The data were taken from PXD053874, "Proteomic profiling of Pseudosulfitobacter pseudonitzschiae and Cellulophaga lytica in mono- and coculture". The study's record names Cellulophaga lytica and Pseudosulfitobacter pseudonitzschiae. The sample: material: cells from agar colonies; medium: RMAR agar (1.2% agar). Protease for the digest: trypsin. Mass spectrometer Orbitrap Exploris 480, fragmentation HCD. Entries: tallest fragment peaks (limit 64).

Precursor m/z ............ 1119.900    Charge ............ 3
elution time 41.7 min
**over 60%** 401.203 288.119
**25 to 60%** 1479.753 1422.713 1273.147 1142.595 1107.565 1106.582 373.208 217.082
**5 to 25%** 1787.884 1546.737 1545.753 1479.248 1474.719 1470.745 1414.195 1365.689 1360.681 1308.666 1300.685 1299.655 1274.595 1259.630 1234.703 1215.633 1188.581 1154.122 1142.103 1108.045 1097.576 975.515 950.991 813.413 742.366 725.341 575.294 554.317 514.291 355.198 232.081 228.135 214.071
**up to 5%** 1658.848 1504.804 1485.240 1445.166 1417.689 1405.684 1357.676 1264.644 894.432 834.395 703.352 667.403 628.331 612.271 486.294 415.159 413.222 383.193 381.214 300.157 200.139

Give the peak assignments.
381.214: y_3, 575.294: y_5, 703.352: y_6, 834.395: y_7, 1188.581: y_10, 1259.630: y_11, 1360.681: y_12, 1417.689: y_13, 1474.719: y_14, 1545.753: y_15, 1658.848: y_16, 1787.884: y_17, 894.432: y_17++, 950.991: y_18++, 1106.582: y_21++, 1142.103: y_22++, 1215.633: y_23++, 1273.147: y_24++, 1308.666: y_25++, 1365.689: y_26++, 1422.713: y_27++, 1479.248: y_28++, 217.082: b_2, 288.119: b_3, 401.203: b_4, 514.291: b_5, 628.331: b_6, 742.366: b_7, 813.413: b_8, 1097.576: y_21-H2O++, 1264.644: y_24-NH3++, 1299.655: y_25-H2O++, 1414.195: y_27-NH3++, 1470.745: y_28-NH3++, 383.193: b_4-H2O, 725.341: b_7-NH3, 373.208: a_4, 486.294: a_5, 200.139: internal IN-CO, 228.135: internal IN, 300.157: internal DAI, 355.198: internal PEK, 415.159: internal NNAD, 554.317: internal PTLIE, 667.403: internal PTLIEL, 1142.595: y_22++ isotope, 1479.753: y_28++ isotope

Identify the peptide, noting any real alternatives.
TDAIINNADFAPTLIELAGGTAPEKMQGHSFK
Reliability: high

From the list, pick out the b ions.
b2, b3, b4, b5, b6, b7 and b8.